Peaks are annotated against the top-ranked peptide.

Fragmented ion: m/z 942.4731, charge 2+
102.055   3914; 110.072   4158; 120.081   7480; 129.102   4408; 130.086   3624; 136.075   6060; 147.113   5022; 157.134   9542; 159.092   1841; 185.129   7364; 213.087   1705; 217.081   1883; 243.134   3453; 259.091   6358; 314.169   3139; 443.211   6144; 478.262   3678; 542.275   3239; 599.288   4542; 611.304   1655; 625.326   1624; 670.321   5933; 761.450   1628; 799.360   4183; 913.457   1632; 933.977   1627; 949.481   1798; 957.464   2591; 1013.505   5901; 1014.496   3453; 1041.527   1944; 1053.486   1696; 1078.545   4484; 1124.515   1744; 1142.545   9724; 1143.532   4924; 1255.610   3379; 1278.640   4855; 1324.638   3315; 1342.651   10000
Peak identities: 147.113 is y1 +K | 599.288 is y5 | 670.321 is y6 +A | 799.360 is y7 +E | 1013.505 is y9 +TI | 1142.545 is y10 +E | 1255.610 is y11 +I | 185.129 is b2 +AL | 314.169 is b3 +E | 443.211 is b4 +E | 542.275 is b5 +V | 1342.651 is b13 | 129.102 is y1-H2O | 130.086 is y1-NH3 | 478.262 is y4-CH4SO | 1124.515 is y10-H2O | 611.304 is b6-H2O | 1324.638 is b13-H2O | 157.134 is a2 | 243.134 is internal LE | 259.091 is internal EE | 102.055 is immonium E | 120.081 is immonium F
Ranking:
- ALEEVSIETIEAGFM(+15.99)TK | very high, 99%
PTMs: oxidation on M15
Molecular formula: C82H134N18O30S
Theoretical neutral mass: 1882.9234 Da
Intensity explained: 71%
Source protein: Isocitrate dehydrogenase [NADP] cytoplasmic (IDH1, O75874)
Position in protein: 358-374
Measured neutral mass: 1882.932 Da

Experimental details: Species sampled: Homo sapiens. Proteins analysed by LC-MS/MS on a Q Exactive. Recorded for this sample: method: Q Exactive, LC-MS/MS. These are HCD spectra.